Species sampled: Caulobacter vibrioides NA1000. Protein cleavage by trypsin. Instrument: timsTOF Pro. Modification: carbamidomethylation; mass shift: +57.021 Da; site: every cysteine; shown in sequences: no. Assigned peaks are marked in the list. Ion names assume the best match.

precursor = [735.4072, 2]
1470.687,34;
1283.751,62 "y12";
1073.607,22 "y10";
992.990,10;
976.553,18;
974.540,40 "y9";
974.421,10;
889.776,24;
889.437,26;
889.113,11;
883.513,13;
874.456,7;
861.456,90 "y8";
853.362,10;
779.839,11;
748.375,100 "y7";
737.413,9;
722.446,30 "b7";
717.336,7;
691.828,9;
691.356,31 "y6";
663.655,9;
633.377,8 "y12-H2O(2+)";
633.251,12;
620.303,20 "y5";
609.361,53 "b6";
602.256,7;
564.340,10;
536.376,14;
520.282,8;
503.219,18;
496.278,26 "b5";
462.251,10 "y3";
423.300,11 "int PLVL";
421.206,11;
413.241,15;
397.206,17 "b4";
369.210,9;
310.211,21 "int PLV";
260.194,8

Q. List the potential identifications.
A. GEPLVLLGAGTWTR
How sure: secure, 99%

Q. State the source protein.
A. LysR-family transcriptional regulator (CCNA_01693, A0A0H3C8P9), residues 190 to 203.

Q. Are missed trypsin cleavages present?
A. No site was missed.